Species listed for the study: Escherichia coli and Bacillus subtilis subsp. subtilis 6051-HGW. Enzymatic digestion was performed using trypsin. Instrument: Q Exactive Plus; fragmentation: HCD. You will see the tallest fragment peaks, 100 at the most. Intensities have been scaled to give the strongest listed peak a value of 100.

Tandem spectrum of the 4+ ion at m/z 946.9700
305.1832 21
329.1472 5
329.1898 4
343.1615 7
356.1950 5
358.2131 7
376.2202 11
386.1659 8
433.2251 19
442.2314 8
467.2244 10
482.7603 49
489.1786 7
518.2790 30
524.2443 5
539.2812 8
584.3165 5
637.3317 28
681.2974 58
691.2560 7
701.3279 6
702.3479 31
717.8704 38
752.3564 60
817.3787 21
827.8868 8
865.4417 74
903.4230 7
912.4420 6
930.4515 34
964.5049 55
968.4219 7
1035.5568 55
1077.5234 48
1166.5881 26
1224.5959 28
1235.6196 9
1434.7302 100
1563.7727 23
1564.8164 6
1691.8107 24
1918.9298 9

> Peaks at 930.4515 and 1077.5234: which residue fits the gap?
Taking the difference yields 147.0719, in agreement with phenylalanine (F), residue mass 147.0684.

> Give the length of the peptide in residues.
Residues: 34.

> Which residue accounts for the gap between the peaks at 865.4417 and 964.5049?
The gap equals 99.0632 and corresponds to valine (V), which has a residue mass of 99.0684.

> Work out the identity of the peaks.
305.1832: y_3, 376.2202: y_4, 539.2812: y_5, 702.3479: y_6, 817.3787: y_7, 930.4515: y_8, 1077.5234: y_9, 1224.5959: y_10, 1434.7302: y_12, 717.8704: y_12^2, 1563.7727: y_13, 1691.8107: y_15, 1918.9298: y_17, 467.2244: b_4, 524.2443: b_5, 637.3317: b_6, 752.3564: b_7, 865.4417: b_8, 433.2251: b_8^2, 964.5049: b_9, 482.7603: b_9^2, 1035.5568: b_10, 518.2790: b_10^2, 1166.5881: b_11, 827.8868: b_15^2, 358.2131: y_4-18, 343.1615: y_6-17^2, 912.4420: y_8-18, 329.1472: int VND, 356.1950: int VQGA, 386.1659: int QGAE, 442.2314: int VNDL, 489.1786: int C[Carbamidomethyl]VND

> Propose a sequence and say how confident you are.
HDTIGIDLVAMC[Carbamidomethyl]VNDLVVQGAEPLFFLDYYATGK (very strong, 99%)

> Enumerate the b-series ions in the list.
b4, b5, b6, b7, b8, b9, b10, b11 and b15.